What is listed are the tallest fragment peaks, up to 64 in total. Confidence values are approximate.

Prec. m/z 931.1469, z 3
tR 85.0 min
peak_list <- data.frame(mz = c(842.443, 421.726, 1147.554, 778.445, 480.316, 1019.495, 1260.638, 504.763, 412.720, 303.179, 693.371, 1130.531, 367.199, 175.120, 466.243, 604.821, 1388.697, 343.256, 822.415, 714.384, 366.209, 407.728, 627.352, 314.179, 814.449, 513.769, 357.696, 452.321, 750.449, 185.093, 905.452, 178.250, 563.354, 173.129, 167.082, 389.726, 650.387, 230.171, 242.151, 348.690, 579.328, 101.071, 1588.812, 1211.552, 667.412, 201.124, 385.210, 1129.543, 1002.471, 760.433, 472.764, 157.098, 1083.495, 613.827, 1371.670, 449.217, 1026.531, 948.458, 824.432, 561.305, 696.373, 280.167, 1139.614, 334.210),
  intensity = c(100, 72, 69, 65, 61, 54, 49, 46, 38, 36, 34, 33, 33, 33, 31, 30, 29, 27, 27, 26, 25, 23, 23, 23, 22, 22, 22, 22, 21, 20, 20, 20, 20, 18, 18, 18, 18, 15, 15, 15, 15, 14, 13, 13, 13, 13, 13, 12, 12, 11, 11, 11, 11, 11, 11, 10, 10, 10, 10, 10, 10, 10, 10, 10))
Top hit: (+229.16)-LHM(+15.99)SQPSISLQIQNM(+15.99)ENLYGAR - very strong, 99%
Mods: a TMT 6/10/11-plex tag on the N-terminus, oxidation on M3 and oxidation on M15; Molecular formula: C116[13C]4H196N33[15N]O38S2; Calculated mass: 2790.3996 Da; Error: +6.9 ppm; Explained intensity: 83%; Bonds covered: 16 of 21; From protein: Transcriptional regulator, LysR family (Dhaf_0263, B8G0R2); Position in protein: 25-46; Species: Desulfitobacterium hafniense; Precursor neutral mass: 2790.419 Da; Order not shown by the fragments: P6-S7, L10-I12, N14-M15, G20-A21
Assignments:
- y1, 175.120
- y3, 303.179
- y4, 466.243
- y5, 579.328
- y6, 693.371
- y7, 822.415
- y9, 1083.495
- y10, 1211.552
- b1, 343.256
- b2, 480.316
- b3, 627.352
- b3++, 314.179
- b4, 714.384
- b4++, 357.696
- b5, 842.443
- b5++, 421.726
- b7, 1026.531
- b7++, 513.769
- b8, 1139.614
- b9++, 613.827
- y4-NH3, 449.217
- y8-CH4SO, 905.452
- y9-CH4SO, 1019.495
- y11-CH4SO, 1260.638
- y12-CH4SO, 1388.697
- y14-CH4SO, 1588.812
- y20-H2O++, 1147.554
- b3-CH4SO, 563.354
- b4-CH4SO, 650.387
- b4-H2O, 696.373
- b4-H2O++, 348.690
- b5-CH4SO, 778.445
- b5-H2O, 824.432
- b5-H2O++, 412.720
- b7-H2O++, 504.763
- b8-H2O++, 561.305
- b9-H2O++, 604.821
- a2, 452.321
- a5, 814.449
- int. PS-CO, 157.098
- int. PS-H2O, 167.082
- int. SI-CO, 173.129
- int. PS, 185.093
- int. SI, 201.124
- int. LQ, 242.151
- int. PSIS, 385.210
- immonium Q, 101.071
- intact tag, 230.171

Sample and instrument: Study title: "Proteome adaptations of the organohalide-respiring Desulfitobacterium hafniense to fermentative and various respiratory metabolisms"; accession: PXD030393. This sample is of Desulfitobacterium hafniense DCB-2 origin. Conditions of this sample: strain: DCB-2; material: cells; extract: OFF-Gel peptide fraction; fraction: 09. Digest: trypsin. Instrument: Orbitrap Fusion Lumos (fragmentation by HCD).